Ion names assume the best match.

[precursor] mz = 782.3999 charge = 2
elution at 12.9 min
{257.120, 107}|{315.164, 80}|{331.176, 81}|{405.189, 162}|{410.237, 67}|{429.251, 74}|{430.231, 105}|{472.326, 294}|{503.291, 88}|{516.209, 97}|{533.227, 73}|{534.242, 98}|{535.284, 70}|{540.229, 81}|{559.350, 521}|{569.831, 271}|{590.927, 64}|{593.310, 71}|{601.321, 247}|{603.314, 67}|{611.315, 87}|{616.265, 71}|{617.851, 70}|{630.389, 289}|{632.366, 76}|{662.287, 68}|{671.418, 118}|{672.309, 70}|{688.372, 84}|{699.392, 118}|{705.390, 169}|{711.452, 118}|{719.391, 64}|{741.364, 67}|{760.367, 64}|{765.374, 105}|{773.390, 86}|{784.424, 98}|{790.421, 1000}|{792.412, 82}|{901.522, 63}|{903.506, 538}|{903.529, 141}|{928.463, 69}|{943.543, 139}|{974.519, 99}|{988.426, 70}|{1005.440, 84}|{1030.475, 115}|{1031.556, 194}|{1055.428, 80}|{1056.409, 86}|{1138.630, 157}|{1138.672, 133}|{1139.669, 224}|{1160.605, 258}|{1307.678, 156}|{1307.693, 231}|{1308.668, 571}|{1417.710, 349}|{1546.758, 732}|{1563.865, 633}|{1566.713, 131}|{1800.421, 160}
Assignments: y4 at 472.326, y5 at 559.350, y6 at 630.389, y7 at 790.421, y8 at 903.506, y9 at 1031.556, y10 at 1160.605, y11 at 1307.678, b2 at 257.120, b4 at 533.227, b8 at 1005.440, y12-H2O at 1417.710, b4-NH3 at 516.209, b8-NH3 at 988.426, prec-H2O²⁺ at 773.390
Candidate sequences:
1. (cam)-AQFEQLC(cam)ASLLAR, probability 0.65
2. something unlisted, probability 0.35

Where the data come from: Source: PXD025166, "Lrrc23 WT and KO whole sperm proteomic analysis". The sample material stems from Mus musculus. The sample: material: sperm; genotype: wild type; extract: urea lysate, trypsin digest. Digestion protease: trypsin. Spectra from timsTOF Pro.